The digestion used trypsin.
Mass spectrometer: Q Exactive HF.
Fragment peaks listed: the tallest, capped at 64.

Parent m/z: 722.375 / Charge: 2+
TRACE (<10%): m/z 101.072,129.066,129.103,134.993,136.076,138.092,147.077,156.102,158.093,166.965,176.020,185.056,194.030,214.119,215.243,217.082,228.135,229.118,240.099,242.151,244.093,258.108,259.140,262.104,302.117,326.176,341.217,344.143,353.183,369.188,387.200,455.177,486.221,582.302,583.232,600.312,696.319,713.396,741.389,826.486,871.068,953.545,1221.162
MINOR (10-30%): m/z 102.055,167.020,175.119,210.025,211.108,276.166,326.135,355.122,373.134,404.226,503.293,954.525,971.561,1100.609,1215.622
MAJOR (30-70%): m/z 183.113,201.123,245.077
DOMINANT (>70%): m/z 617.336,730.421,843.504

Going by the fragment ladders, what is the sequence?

Converting the precursor at m/z 722.375 (2+) to neutral mass gives 1442.735 Da.

Starting from water plus a proton (19.018), the y series reads from the C-terminus:
y1 175.119: +156.101 = R
y2 276.166: +101.047 = T
y3 404.226: +128.060 = Q
y4 503.293: +99.067 = V
y5 617.336: +114.043 = N
y6 730.421: +113.085 = L/I
y7 843.504: +113.083 = L/I
y8 971.561: +128.057 = Q
y9 1100.609: +129.048 = E
y10 1215.622: +115.013 = D
Interval from the last y ion to the full peptide (MH+): 228.12 = tentatively D + L/I, or E + V, order unknown

b ions in order from the N-terminus, measured from a proton (1.007):
b2 229.118: +228.111 = tentatively D + L/I, or E + V, or M + P, order unknown
b3 344.143: +115.025 = D

That gives {228.111}DEQLLNVQTR; these steps do not settle the rest. Mass does not tell L from I, so L stands for either.

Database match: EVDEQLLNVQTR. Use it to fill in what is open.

- EV: calculated 228.111, observed 228.111
Peptide mass: 1442.737 Da (calculated).

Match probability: 0.99
Matched peaks: 175.119 y1, 276.166 y2, 404.226 y3, 503.293 y4, 617.336 y5, 730.421 y6, 843.504 y7, 971.561 y8, 1100.609 y9, 1215.622 y10, 229.118 b2, 344.143 b3, 158.093 y1-NH3, 259.140 y2-NH3, 387.200 y3-NH3, 600.312 y5-NH3, 713.396 y6-NH3, 826.486 y7-NH3, 953.545 y8-H2O, 211.108 b2-H2O, 326.135 b3-H2O, 455.177 b4-H2O, 583.232 b5-H2O, 696.319 b6-H2O, 102.055 a1, 201.123 a2, 214.119 NV internal, 217.082 DE-CO internal, 228.135 LN internal, 240.099 EQ-H2O internal, 242.151 QL internal, 245.077 DE internal, 258.108 EQ internal, 341.217 LLN internal, 355.122 DEQ-H2O internal, 373.134 DEQ internal, 486.221 DEQL internal, 101.072 immonium Q